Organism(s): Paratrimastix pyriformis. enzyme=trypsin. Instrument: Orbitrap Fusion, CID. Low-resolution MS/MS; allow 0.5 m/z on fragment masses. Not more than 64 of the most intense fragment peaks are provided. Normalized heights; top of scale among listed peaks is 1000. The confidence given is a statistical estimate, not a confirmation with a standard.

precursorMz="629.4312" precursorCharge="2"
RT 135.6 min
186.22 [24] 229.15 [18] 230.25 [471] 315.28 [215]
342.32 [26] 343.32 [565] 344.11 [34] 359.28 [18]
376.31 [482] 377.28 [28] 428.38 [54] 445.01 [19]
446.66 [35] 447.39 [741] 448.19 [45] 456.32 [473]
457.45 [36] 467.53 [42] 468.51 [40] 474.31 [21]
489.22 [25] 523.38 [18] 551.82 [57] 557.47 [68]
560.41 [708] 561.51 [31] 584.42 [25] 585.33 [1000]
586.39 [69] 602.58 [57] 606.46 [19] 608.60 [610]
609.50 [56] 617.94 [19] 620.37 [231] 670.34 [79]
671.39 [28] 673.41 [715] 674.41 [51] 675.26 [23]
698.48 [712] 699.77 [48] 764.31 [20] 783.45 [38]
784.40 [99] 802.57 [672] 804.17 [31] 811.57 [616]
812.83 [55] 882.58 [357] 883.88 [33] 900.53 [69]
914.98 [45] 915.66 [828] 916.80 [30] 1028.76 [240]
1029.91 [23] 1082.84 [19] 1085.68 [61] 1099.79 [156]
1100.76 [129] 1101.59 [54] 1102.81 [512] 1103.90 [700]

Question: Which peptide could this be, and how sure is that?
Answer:
1) [TMT6plex]-LLELLAK[TMT6plex]: 99%

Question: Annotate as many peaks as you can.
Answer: 315.28 a1; 343.32 b1; 359.28 y1-NH3; 376.31 y1; 377.28 y1 isotope; 428.38 a2; 447.39 y2; 456.32 b2; 457.45 b2 isotope; 557.47 a3; 560.41 y3; 561.51 y3 isotope; 585.33 b3; 586.39 b3 isotope; 620.37 parent-H2O++; 673.41 y4; 674.41 y4 isotope; 698.48 b4; 784.40 y5-H2O; 802.57 y5; 811.57 b5; 882.58 b6; 915.66 y6; 916.80 y6 isotope